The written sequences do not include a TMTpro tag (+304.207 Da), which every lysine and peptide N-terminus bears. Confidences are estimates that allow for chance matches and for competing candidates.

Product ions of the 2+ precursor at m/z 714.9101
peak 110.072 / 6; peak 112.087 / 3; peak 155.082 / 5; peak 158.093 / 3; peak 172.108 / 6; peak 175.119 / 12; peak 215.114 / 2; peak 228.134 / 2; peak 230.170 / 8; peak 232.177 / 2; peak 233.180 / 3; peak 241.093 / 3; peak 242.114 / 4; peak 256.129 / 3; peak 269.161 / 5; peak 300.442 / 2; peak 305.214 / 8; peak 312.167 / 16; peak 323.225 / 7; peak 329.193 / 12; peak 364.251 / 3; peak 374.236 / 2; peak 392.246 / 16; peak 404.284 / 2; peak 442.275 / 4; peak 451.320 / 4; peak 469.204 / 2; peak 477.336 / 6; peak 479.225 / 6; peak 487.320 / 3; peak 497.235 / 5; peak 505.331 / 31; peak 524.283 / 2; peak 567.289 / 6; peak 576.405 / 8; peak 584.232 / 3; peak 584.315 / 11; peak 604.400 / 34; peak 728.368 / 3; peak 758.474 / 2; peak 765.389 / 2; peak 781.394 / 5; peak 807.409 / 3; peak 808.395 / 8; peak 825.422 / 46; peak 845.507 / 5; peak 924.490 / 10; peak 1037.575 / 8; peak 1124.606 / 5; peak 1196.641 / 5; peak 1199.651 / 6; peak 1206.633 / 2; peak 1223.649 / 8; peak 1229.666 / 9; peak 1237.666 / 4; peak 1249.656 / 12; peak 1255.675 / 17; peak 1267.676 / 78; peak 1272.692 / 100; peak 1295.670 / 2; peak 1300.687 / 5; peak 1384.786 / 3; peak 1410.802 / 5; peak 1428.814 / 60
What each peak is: {"y1": 175.12, "y3": 329.19, "y6": 584.32, "y8": 728.37, "y9": 825.42, "y10": 924.49, "y11": 1037.58, "b1": 392.25, "b2": 505.33, "b3": 604.40, "b5": 758.47, "b6": 845.51, "y1-NH3": 158.09, "y2-NH3": 215.11, "y3-NH3": 312.17, "y6-NH3": 567.29, "y9-H2O": 807.41, "y9-NH3": 808.40, "b2-H2O": 487.32, "a1": 364.25, "a2": 477.34, "a3": 576.41, "prec": 1428.81, "internal PGS": 242.11, "internal PGT": 256.13, "internal PGSPGT": 497.24, "imm(R-NH3)": 112.09, "cleaved tag": 305.21}
ID: SLVPGSPGTPGR
Chance of being right: 0.99
Other contenders: -
Formula: C56[13C]7H106N16[15N]2O19
Theoretical neutral mass: 1427.8057 Da
Precursor error: -0.0 ppm
Backbone bonds with an ion: 8 of 11
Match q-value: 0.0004
Order taken from the database: P7-T9, P10-G11

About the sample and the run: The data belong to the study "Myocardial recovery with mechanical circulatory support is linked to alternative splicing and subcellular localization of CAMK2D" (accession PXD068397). Sample species: Homo sapiens. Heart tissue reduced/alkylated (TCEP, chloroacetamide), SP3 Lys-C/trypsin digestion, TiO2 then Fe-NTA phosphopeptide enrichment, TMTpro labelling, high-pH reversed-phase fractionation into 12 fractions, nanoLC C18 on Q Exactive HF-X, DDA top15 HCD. Proteolytic enzyme: trypsin. Recorded on Q Exactive HF-X. The software merged each recognised isotope cluster into one peak at charge 1.